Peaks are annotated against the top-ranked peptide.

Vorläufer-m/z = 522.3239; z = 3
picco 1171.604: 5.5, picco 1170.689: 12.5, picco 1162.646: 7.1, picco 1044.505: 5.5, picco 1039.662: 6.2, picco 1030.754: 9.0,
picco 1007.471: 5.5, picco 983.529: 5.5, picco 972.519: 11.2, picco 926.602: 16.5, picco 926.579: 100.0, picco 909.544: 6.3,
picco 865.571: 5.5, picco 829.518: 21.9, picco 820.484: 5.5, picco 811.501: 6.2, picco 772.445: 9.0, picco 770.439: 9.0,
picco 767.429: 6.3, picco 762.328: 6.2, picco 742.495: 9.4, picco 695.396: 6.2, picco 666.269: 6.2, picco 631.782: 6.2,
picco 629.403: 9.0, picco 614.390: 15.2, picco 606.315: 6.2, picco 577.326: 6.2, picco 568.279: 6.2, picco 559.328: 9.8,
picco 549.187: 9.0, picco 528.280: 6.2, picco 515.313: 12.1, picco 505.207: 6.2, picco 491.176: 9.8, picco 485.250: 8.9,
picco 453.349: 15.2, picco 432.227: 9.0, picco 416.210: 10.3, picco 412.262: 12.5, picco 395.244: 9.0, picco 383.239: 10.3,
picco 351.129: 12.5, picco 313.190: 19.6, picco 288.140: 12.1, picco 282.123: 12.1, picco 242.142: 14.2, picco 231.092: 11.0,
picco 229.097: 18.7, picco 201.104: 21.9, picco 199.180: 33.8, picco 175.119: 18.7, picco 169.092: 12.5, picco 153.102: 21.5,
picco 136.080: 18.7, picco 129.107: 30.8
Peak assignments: {"y(1) +R": 175.119, "y(6)": 614.390, "y(7) +K": 742.495, "y(8) +S": 829.518, "y(9) +P": 926.579, "y(10) +L": 1039.662, "y(11) +M": 1170.689, "y(9)-NH3": 909.544, "a(2)": 199.180, "int(PSK)": 313.190}
Leading candidate: LLAPMLPSKVVAIGR (confident)
Modified residues: none
Mass error: -2.3 ppm
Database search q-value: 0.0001
Measured neutral mass: 1563.950 Da

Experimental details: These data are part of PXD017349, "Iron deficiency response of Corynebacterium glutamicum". Biological source: Corynebacterium glutamicum ATCC 13032. Recorded for this sample: strain: ATCC 13032; genotype: wild type; material: cells; medium: glucose minimal medium; time: late exponential phase; treatment: regular iron; dose: 36 µM iron. Cleaved with trypsin. Mass spectrometer used: TripleTOF 6600.